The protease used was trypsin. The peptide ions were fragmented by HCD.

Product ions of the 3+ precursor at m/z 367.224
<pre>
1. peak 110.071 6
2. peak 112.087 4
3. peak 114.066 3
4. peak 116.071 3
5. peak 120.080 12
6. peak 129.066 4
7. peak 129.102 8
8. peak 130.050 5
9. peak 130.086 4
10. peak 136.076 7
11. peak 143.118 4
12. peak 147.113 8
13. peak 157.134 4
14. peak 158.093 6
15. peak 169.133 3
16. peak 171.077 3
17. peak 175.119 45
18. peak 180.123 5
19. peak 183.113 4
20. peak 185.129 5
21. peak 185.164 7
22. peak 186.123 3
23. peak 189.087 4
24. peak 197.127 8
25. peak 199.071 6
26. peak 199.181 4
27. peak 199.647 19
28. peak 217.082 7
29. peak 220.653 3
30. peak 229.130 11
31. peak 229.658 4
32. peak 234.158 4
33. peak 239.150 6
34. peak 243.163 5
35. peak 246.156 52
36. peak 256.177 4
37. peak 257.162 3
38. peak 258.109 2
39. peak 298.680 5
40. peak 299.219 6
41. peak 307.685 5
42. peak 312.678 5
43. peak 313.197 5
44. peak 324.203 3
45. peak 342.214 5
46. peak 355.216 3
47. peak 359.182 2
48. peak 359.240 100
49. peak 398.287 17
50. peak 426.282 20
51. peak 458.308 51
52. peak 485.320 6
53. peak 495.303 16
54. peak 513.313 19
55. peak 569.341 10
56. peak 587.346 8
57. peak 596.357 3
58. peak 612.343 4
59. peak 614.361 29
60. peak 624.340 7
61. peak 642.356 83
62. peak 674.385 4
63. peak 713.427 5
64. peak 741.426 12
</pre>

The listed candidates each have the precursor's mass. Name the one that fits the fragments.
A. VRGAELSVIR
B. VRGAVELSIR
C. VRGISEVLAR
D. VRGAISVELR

Best fit: C
How many b and y ions match? 3 for A, 4 for B, 15 for C and 4 for D.

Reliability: confident, 99%
Ions assigned:
112.09	R-NH3 immonium
120.08	b2-NH3²⁺
157.13	int(LA-CO)
158.09	y1-NH3
175.12	y1
180.12	y3²⁺
185.13	int(LA)
189.09	int(SE-CO)
199.07	int(SE-H2O)
217.08	int(SE)
229.13	y2-NH3
229.66	y4²⁺
239.15	b2-NH3
246.16	y2
256.18	b2
257.16	b5²⁺
312.68	b6-H2O²⁺
313.20	b3
342.21	y3-NH3
359.24	y3
398.29	a4
426.28	b4
458.31	y4
485.32	a5
495.30	b5-H2O
513.31	b5
569.34	y5-H2O
587.35	y5
614.36	a6
624.34	b6-H2O
642.36	b6
674.39	y6
713.43	a7
741.43	b7